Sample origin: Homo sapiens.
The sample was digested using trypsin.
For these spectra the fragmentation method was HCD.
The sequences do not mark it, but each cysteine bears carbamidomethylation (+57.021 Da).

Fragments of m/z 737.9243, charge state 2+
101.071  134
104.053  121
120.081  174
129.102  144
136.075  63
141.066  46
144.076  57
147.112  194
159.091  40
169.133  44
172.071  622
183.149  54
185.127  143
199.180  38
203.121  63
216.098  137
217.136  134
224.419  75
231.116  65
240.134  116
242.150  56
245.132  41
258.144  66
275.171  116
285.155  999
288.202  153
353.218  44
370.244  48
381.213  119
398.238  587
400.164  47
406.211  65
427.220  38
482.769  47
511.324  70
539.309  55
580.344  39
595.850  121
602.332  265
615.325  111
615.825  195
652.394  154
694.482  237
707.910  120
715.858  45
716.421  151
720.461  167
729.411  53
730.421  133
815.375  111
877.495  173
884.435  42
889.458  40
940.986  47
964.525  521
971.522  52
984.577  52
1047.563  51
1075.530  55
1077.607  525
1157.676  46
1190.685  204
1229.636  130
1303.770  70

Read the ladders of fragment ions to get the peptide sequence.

Given a precursor m/z of 737.9243 and a charge of 2+, the neutral mass equals 1473.834 Da.

y ladder, read from the C-terminal end, beginning with water plus a proton (19.018):
y1 147.112: +128.094 = K
y2 275.171: +128.059 = Q
y3 406.211: +131.040 = M
y5 602.332: +196.121 = a gap that may be P + V (this step gives no order)
y6 730.421: +128.089 = K
y7 877.495: +147.074 = F
y8 964.525: +87.030 = S
y9 1077.607: +113.082 = L/I
y10 1190.685: +113.078 = L/I
y11 1303.770: +113.085 = L/I
End of the y ladder to MH+: 171.07 = a gap that may be G + N (this step gives no order)

Take a proton (1.007) as the start and read the b series from the N-terminus:
b 172.071: +171.064 = a gap that may be G + N (this step gives no order)
b 285.155: +113.084 = L/I
b 398.238: +113.083 = L/I
b 511.324: +113.086 = L/I

These singly charged ions give only part of the sequence: [171.064]LLLSFK[196.121]MQK. Mass does not tell L from I, so L stands for either.

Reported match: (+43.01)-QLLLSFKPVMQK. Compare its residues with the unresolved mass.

(+43.01)-Q accounts for the 171.064 gap (calc. 171.064).
PV accounts for the 196.121 gap (calc. 196.121).
Its calculated mass is 1473.838 Da, and the precursor gives 1473.834.

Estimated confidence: 0.99
Matched peaks:
mz,ion
101.071,imm. Q
104.053,imm. M
120.081,imm. F
129.102,y1-H2O
144.076,a1
147.112,y1
172.071,b1
203.121,int VM-CO
231.116,int VM
258.144,y2-NH3
275.171,y2
285.155,b2
370.244,a3
381.213,b3-NH3
398.238,b3
406.211,y3
482.769,y8^2
511.324,b4
539.309,y9^2
580.344,b5-H2O
595.850,y10^2
602.332,y5
652.394,y11^2
729.411,parent-NH3^2
730.421,y6
877.495,y7
964.525,y8
1077.607,y9
1190.685,y10
1303.770,y11